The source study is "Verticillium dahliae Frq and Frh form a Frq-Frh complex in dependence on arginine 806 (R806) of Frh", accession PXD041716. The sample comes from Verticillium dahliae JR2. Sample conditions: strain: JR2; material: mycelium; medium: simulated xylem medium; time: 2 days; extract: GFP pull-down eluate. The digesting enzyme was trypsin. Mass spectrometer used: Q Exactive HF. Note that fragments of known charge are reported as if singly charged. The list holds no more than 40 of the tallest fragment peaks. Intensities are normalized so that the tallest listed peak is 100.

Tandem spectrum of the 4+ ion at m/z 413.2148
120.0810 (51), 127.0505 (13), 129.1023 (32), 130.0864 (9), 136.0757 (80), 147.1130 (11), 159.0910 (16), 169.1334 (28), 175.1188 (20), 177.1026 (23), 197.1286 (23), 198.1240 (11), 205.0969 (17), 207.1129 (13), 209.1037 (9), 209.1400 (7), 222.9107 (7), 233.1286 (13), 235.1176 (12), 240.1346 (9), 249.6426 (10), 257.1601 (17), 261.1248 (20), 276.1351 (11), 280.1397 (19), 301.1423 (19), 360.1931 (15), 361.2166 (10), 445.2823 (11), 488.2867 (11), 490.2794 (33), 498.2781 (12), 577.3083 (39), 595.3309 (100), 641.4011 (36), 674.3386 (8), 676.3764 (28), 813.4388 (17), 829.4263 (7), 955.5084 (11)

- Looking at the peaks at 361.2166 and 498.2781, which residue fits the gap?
  The difference is 137.0615, which corresponds to histidine (H), residue mass 137.0589.

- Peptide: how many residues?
  It has 14 residues.

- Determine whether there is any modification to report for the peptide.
  None to report.

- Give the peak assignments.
  175.1188 -> y1 | 361.2166 -> y3 | 498.2781 -> y4 | 249.6426 -> y4++ | 595.3309 -> y5 | 829.4263 -> y7 | 488.2867 -> b4 | 276.1351 -> internal GFA | 360.1931 -> internal VPY | 120.0810 -> imm. F | 136.0757 -> imm. Y

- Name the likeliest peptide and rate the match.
  KVPYEGFAYPHVSR (prob. 99%)

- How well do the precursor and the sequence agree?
  We calculate m/z 413.2163, so the error is -3.7 ppm.

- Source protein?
  Aminotransferase (BJF96_g9728, A0AA44W8Z7), residues 135 to 148; it is shared, with other genes numbering 1.